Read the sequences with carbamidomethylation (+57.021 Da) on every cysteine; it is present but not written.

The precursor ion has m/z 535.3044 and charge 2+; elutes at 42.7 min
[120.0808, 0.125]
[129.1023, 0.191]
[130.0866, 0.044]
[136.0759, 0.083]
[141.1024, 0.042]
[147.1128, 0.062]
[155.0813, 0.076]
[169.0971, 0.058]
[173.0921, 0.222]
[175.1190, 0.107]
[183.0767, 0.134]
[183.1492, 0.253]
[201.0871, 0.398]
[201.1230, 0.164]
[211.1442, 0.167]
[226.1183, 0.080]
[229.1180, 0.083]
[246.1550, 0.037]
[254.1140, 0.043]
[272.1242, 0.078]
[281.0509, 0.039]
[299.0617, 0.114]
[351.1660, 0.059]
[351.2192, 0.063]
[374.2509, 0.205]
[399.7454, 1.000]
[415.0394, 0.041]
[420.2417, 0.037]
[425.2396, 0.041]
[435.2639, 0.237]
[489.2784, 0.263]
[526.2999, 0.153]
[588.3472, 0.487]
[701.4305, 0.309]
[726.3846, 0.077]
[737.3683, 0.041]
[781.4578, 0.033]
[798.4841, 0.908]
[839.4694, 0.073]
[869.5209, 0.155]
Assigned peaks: 175.12 = y1, 246.16 = y2, 374.25 = y3, 489.28 = y4, 588.35 = y5, 701.43 = y6, 351.22 = y6++, 798.48 = y7, 399.75 = y7++, 869.52 = y8, 435.26 = y8++, 201.09 = b2, 272.12 = b3, 781.46 = y7-NH3, 183.08 = b2-H2O, 254.11 = b3-H2O, 351.17 = b4-H2O, 173.09 = a2, 526.30 = parent-H2O++, 141.10 = internal AP-CO, 169.10 = internal AP, 183.15 = internal PL-CO, 211.14 = internal PL, 425.24 = internal PLVD
Ranking:
1) EAAPLVDKAR	confident
Elemental formula: C46H80N14O15
Calculated mass: 1068.5928 Da
Error: +1.4 ppm
Cleavages seen: 8 of 9
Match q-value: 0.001
Species: Dicentrarchus labrax
Peptide ends: one end was not made by the enzyme

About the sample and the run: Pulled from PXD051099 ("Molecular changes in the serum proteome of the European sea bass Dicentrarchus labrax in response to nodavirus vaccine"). organism=Dicentrarchus labrax. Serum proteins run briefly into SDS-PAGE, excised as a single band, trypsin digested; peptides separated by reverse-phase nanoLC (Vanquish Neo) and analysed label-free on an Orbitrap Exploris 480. Sample conditions: material: blood serum. Peptides were generated by digestion with trypsin. Mass spectrometer used: Orbitrap Exploris 480.